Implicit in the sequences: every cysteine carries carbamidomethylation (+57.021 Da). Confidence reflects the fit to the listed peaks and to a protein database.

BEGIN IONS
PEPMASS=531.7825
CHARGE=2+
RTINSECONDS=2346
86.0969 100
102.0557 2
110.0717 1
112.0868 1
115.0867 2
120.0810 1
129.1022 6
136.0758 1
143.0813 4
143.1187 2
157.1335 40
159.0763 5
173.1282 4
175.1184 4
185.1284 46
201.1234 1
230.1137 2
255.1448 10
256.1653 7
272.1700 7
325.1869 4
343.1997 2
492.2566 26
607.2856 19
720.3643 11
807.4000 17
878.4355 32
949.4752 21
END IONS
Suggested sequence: IAASLDGYPR
Estimated confidence: 0.99
Other possibilities: none
Mods: none | Molecular formula: C47H75N13O15 | Calculated monoisotopic mass: 1061.5506 Da | Mass error: -0.1 ppm | Intensity explained: 97% | Bond coverage: 8 of 9 | Observed mass: 1061.550 Da
Labelled peaks:
86.10  L/I immonium
112.09  R-NH3 immonium
115.09  internal AA-CO
136.08  Y immonium
143.08  internal AA
157.13  a2
159.08  internal AS
173.13  internal SL-CO
175.12  y1
185.13  b2
201.12  internal SL
230.11  internal AAS
255.14  y2-NH3
256.17  b3
272.17  y2
325.19  b4-H2O
343.20  b4
492.26  y4
607.29  y5
720.36  y6
807.40  y7
878.44  y8
949.48  y9

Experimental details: In terms of species, the sample is from Microbacterium sp. Sample conditions: strain: HG3. The proteins were cleaved with trypsin. Data were collected on Q Exactive HF.